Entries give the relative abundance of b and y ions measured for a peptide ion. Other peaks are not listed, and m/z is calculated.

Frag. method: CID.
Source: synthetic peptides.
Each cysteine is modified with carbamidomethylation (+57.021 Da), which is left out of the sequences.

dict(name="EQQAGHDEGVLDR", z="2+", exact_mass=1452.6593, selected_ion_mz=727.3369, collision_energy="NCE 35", mz=np.array([258.11, 386.17, 403.23, 470.73, 514.23, 534.76, 559.32, 598.79, 640.28, 651.28, 662.82, 688.36, 766.31, 803.39, 895.35, 940.45, 997.47, 1051.44, 1068.51, 1164.53, 1196.57, 1279.55]), abundance=np.array([6, 6, 29, 12, 6, 12, 41, 35, 12, 24, 65, 65, 24, 59, 24, 53, 100, 18, 53, 6, 18, 29]), ann=["b2", "b3", "y3", "y8++", "b5", "y10++", "y5", "y11++", "b12++", "b6", "y12++", "y6", "b7", "y7", "b8", "y8", "y9", "b10", "y10", "b11", "y11", "b12"])

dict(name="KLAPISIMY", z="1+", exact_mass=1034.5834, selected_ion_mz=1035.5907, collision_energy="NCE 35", mz=np.array([313.12, 410.28, 426.21, 513.24, 523.36, 610.39, 626.32, 723.37, 794.41, 854.52, 907.50]), abundance=np.array([4, 2, 3, 5, 10, 7, 1, 100, 12, 76, 2]), ann=["y2", "b4", "y3", "y4", "b5", "b6", "y5", "y6", "y7", "b8", "y8"])

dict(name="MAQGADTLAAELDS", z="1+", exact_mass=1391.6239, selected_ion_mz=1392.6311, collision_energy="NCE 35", mz=np.array([574.23, 675.28, 718.36, 788.36, 819.41, 859.40, 930.43, 934.44, 1005.47, 1059.48, 1062.49, 1172.56, 1190.55, 1261.59, 1287.59]), abundance=np.array([3, 6, 5, 27, 5, 39, 40, 2, 2, 100, 6, 89, 10, 2, 100]), ann=["b6", "b7", "y7", "b8", "y8", "b9", "b10", "y9", "y10", "b11", "y11", "b12", "y12", "y13", "b13"])

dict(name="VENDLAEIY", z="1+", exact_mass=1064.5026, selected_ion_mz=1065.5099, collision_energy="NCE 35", mz=np.array([458.19, 571.27, 642.31, 771.35, 837.40, 884.44]), abundance=np.array([1, 4, 8, 25, 1, 100]), ann=["b4", "b5", "b6", "b7", "y7", "b8"])

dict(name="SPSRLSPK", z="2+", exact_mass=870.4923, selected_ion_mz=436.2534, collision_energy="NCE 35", mz=np.array([147.11, 185.09, 214.62, 244.17, 271.16, 272.12, 300.70, 314.67, 331.20, 344.21, 363.20, 392.74, 428.23, 444.28, 541.31, 600.38, 628.34, 687.41, 725.39]), abundance=np.array([8, 6, 14, 31, 2, 2, 2, 7, 8, 7, 11, 29, 100, 2, 14, 7, 81, 10, 12]), ann=["y1", "b2", "b4++", "y2", "b5++", "b3", "y5++", "b6++", "y3", "y6++", "b7++", "y7++", "b4", "y4", "b5", "y5", "b6", "y6", "b7"])